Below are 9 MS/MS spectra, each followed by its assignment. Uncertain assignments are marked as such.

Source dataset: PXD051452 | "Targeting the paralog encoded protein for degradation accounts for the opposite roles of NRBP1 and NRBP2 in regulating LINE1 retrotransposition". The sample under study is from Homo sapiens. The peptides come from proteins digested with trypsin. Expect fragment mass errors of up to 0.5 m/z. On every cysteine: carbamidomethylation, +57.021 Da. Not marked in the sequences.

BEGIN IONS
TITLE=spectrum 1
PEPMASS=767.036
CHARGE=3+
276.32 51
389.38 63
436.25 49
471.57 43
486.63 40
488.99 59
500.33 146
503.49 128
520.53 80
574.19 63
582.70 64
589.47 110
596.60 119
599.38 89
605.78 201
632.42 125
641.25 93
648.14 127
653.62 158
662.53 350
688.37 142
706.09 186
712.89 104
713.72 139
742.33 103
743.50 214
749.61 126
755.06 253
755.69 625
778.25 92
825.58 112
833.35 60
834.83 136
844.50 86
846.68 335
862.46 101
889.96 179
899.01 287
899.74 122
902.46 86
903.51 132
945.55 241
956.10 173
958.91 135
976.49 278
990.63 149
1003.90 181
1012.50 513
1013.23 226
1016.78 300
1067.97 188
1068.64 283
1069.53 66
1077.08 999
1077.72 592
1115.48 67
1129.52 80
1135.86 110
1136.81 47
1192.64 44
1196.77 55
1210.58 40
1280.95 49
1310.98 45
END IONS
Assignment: SE[+14.0157]HEVSEIIDGLSEQENLEK
Match probability: 0.25
Close rivals: SEHE[+14.0157]VSEIIDGLSEQENLEK (0.25); SEHEVSE[+14.0157]IIDGLSEQENLEK (0.25); SEHEVSEIID[+14.0157]GLSEQENLEK (0.05)
The fragments leave the site open.
Fragment assignments (top candidate): b19 2+ at 1077.08 | b18 2+ at 1012.50 | b12 2+ at 662.53 | b16 2+ at 899.01 | y8 at 976.49 | b11 2+ at 605.78 | b19-H2O 2+ at 1067.97 | b13 2+ at 706.09 | b16-H2O 2+ at 889.96 | b17 2+ at 956.10 | b15 2+ at 834.83 | y4 at 503.49 | y5 at 632.42 | b15-H2O 2+ at 825.58 | y6-H2O at 742.33 | y3 at 389.38 | y10 2+ at 574.19 | y8 2+ at 488.99 | y2 at 276.32 | b11-H2O at 1192.64 | b11 at 1210.58

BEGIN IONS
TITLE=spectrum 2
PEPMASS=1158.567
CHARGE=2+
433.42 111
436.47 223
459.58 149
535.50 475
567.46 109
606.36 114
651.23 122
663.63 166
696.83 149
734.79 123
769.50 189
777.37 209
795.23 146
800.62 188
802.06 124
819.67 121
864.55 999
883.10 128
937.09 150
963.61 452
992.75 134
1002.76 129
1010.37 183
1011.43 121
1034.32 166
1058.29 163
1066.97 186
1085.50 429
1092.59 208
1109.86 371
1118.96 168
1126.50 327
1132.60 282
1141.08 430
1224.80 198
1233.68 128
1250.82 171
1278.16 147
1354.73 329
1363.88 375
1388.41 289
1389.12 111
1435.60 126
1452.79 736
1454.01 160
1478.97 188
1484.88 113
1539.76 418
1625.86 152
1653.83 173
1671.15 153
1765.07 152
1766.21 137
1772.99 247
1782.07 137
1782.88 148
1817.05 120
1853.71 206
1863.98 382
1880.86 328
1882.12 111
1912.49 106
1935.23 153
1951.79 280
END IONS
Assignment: ALLFVMM[+31.9898]DLTGEVSNGAVAM[+15.9949]AK
Match probability: 0.50
Close rivals: ALLFVM[+31.9898]MDLTGEVSNGAVAM[+15.9949]AK (0.40)
The fragments leave the site open.
Fragment assignments (top candidate): y9 at 864.55 | b13 at 1452.79 | y5 at 535.50 | y10 at 963.61 | b14 at 1539.76 | b18-NH3 at 1863.98 | y14 at 1363.88 | b18 at 1880.86 | y12-NH3 at 1132.60 | y17 at 1772.99 | y4 at 436.47 | y8 at 777.37 | y11 at 1092.59 | b11 at 1224.80 | y15 at 1478.97 | y20 2+ or b9 at 1066.97 | y19 2+ at 1010.37 | b15 at 1653.83 | y13 at 1250.82 | y7 at 663.63 | a15 at 1625.86 | b17-NH3 at 1765.07 | b17 13C at 1782.88 | b17 at 1782.07 | b17-NH3 13C at 1766.21 | y13-NH3 at 1233.68 | y6 at 606.36

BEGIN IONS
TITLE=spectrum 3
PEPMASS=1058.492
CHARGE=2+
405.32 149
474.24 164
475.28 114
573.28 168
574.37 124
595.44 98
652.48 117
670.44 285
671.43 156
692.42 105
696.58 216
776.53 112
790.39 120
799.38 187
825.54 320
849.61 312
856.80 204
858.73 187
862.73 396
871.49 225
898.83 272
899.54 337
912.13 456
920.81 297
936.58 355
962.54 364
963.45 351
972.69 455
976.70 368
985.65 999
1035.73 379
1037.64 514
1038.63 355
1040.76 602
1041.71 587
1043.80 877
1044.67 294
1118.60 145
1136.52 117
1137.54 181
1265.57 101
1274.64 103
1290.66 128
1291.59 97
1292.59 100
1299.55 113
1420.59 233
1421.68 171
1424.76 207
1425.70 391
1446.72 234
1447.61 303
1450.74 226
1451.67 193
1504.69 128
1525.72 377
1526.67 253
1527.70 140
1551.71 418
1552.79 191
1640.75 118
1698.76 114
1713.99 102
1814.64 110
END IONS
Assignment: [+26.0157]-SYQSVTCQVTHEGHTVEK
Match probability: 0.75
Fragment assignments: b17 2+ at 985.65 | y9 at 1037.64 | y13 at 1525.72 | b8-H2O at 962.54 | y8 at 936.58 | y9 13C at 1038.63 | y16 2+ at 920.81 | y6 at 670.44 | y13 13C at 1526.67 | b12 at 1446.72 | b15 2+ at 871.49 | y12 at 1424.76 | y15 2+ at 856.80 | y7 at 799.38 | b5-H2O at 573.28 | b4-H2O at 474.24 | y6 13C at 671.43 | b3 at 405.32 | y10-H2O at 1118.60 | b14 at 1640.75 | y10 at 1136.52 | y6-H2O at 652.48 | b11-H2O at 1299.55 | b6 at 692.42 | y5-H2O at 595.44

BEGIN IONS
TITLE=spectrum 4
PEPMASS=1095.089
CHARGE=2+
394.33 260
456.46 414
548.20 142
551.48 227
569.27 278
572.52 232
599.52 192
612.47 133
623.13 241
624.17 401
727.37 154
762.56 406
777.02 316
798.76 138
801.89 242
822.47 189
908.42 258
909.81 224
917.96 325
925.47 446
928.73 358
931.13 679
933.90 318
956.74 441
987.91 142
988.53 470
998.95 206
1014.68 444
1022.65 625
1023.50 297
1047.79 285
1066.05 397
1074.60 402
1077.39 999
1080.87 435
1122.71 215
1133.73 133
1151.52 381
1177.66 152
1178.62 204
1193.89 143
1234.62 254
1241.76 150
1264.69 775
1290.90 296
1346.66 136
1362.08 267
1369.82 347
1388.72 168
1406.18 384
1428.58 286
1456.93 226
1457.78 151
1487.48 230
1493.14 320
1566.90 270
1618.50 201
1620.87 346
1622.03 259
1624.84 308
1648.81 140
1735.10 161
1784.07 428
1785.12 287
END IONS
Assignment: not identified

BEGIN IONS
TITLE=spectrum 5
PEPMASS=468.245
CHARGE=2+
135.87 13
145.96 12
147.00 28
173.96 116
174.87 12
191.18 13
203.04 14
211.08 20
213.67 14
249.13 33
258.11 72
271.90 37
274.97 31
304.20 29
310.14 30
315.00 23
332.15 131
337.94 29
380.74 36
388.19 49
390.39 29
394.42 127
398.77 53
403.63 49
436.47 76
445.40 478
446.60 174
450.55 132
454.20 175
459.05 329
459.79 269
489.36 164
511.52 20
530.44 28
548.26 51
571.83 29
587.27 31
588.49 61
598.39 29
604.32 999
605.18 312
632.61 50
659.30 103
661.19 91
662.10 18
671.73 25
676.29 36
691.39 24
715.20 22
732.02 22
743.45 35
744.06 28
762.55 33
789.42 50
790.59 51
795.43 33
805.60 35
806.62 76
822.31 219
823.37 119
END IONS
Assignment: IW[+31.9898]DTLQK
Match probability: 0.90
Share of listed intensity explained: 50%
Residues the ladder does not order: none
Fragment assignments: y5 at 604.32 | parent-H2O 2+ at 459.05 | y5 13C at 605.18 | y6 at 822.31 | y4 at 489.36 | b2 at 332.15 | y6 13C at 823.37 | b5 at 661.19 | y2-NH3 at 258.11 | b4 at 548.26 | b6 at 789.42 | y3 at 388.19 | y5-NH3 at 587.27 | a2 at 304.20 | y1 at 147.00 | b5 13C at 662.10

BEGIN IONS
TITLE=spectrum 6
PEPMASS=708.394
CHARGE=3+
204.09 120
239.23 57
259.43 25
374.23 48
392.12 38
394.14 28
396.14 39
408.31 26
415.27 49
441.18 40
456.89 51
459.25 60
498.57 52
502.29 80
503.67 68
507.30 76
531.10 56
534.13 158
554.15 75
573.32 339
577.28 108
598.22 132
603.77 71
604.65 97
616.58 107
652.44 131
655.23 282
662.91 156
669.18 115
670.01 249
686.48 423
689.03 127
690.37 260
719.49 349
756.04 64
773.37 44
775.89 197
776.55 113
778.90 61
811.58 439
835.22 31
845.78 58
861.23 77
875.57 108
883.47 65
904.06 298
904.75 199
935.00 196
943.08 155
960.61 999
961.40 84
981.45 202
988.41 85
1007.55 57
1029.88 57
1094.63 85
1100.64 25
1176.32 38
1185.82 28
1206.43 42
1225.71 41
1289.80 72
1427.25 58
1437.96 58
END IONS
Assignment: [+26.0157]-VISELNGKNIEDVIAQGIGK
Match probability: 0.85
Share of listed intensity explained: 52%
Residues the ladder does not order: V1-I2, S3-E4, L5-N9, E11-D12, G19-K20
Fragment assignments: b18 2+ at 960.61 | b15 2+ at 811.58 | y7 at 686.48 | b13 2+ at 719.49 | y6 at 573.32 | b17 2+ at 904.06 | b12 2+ at 670.01 | b9 at 981.45 | b14 2+ at 775.89 | y18 2+ at 943.08 | y2 at 204.09 | b16 2+ at 875.57 | b10 at 1094.63 | y5 at 502.29 | y9-NH3 at 883.47 | b2 at 239.23 | y4 at 374.23 | y16 2+ at 835.22

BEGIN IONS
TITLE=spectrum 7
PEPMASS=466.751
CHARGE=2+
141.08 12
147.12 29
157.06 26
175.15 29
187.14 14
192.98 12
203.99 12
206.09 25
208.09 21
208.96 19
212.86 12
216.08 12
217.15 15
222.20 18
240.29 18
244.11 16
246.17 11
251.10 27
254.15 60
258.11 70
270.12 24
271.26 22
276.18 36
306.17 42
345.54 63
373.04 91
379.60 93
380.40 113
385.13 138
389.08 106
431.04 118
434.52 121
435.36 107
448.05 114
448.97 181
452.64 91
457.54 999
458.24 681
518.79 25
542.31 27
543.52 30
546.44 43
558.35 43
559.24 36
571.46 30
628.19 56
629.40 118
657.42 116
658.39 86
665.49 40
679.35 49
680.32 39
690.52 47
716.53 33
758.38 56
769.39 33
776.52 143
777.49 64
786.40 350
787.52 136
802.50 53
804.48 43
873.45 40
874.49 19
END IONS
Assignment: RPGGW[+3.9949]VEK
Match probability: 0.85
Share of listed intensity explained: 44%
Residues the ladder does not order: G3-W5
Fragment assignments: parent-H2O 2+ at 457.54 | b7 at 786.40 | y7 at 776.52 | b7 13C at 787.52 | a6 at 629.40 | b6 at 657.42 | y7 2+ at 389.08 | y2-H2O at 258.11 | y7 13C at 777.49 | b2 at 254.15 | y6 at 679.35 | b5 at 558.35 | y2 at 276.18 | b7-NH3 at 769.39 | y1 at 147.12

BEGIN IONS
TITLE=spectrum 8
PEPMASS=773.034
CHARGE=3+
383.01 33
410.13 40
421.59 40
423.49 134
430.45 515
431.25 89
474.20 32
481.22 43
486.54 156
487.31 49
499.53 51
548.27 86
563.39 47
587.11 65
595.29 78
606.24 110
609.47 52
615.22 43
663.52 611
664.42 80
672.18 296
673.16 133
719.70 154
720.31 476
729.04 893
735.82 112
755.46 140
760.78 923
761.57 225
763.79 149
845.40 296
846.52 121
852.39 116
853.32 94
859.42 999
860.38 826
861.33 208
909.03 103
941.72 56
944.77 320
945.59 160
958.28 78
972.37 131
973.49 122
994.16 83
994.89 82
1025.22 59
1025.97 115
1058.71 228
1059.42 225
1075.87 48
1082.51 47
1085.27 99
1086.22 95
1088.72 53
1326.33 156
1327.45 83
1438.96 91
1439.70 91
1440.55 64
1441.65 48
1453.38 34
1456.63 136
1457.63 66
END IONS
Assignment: unidentified

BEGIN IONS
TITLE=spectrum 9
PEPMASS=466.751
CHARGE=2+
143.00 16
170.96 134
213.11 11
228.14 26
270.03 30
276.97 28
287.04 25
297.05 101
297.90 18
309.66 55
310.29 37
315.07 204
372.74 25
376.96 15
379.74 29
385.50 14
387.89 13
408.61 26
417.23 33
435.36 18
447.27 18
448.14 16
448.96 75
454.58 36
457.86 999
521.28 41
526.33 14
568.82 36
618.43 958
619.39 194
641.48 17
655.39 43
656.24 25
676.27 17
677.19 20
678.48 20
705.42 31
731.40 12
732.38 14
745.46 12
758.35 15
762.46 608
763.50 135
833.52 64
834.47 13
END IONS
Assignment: VAGSPGW[+3.9949]VR
Match probability: 0.80
Fragment assignments: parent-H2O 2+ at 457.86 | y5 at 618.43 | y7 at 762.46 | b4 at 315.07 | y5 13C at 619.39 | y7 13C at 763.50 | b2 at 170.96 | b4-H2O at 297.05 | y8 at 833.52 | y5 2+ at 309.66 | y4 at 521.28 | y8 2+ at 417.23 | y6 at 705.42 | b3 at 228.14 | y8 13C at 834.47